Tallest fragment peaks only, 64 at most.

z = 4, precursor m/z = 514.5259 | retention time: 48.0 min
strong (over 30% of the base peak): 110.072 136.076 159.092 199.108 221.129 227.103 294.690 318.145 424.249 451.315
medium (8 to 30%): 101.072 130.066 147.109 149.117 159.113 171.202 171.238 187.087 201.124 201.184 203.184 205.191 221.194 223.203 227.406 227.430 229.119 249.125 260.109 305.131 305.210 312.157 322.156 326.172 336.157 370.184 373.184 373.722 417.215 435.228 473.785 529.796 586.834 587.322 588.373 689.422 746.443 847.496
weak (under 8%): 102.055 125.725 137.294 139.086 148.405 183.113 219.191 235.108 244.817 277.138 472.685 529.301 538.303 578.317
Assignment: TFSVWYVPEVTGTHK(+304.21) (confident, 99%)
Modifications: an iTRAQ 8-plex tag on K15
Molecular formula: C90[13C]7H143N22[15N]O26
Precursor mass error: -1.7 ppm
Observed mass: 2054.074 Da
Order taken from the database: T1-F2, W5-V7
Fragment matches: 451.315 is y1 | 588.373 is y2 | 294.690 is y2++ | 689.422 is y3 | 746.443 is y4 | 373.722 is y4++ | 847.496 is y5 | 424.249 is y5++ | 473.785 is y6++ | 538.303 is y7++ | 586.834 is y8++ | 249.125 is b2 | 336.157 is b3 | 435.228 is b4 | 529.301 is y7-H2O++ | 529.796 is y7-NH3++ | 578.317 is y8-NH3++ | 318.145 is b3-H2O | 417.215 is b4-H2O | 221.129 is a2 | 183.113 is internal VT-H2O | 199.108 is internal PE-CO | 201.124 is internal VT | 227.103 is internal PE | 229.119 is internal EV | 235.108 is internal FS | 326.172 is internal VPE | 373.184 is internal SVW | 102.055 is Imm-E | 110.072 is Imm-H | 136.076 is Imm-Y | 159.092 is Imm-W | 305.210 is whole tag

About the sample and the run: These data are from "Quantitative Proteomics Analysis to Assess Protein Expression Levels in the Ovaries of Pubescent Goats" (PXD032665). The sample under study is from Capra hircus. The sample: strain: Anhui white goat; material: ovary; itraq mix: prepubertal and pubertal ovaries. The digestion used trypsin. Instrument used: Q Exactive HF.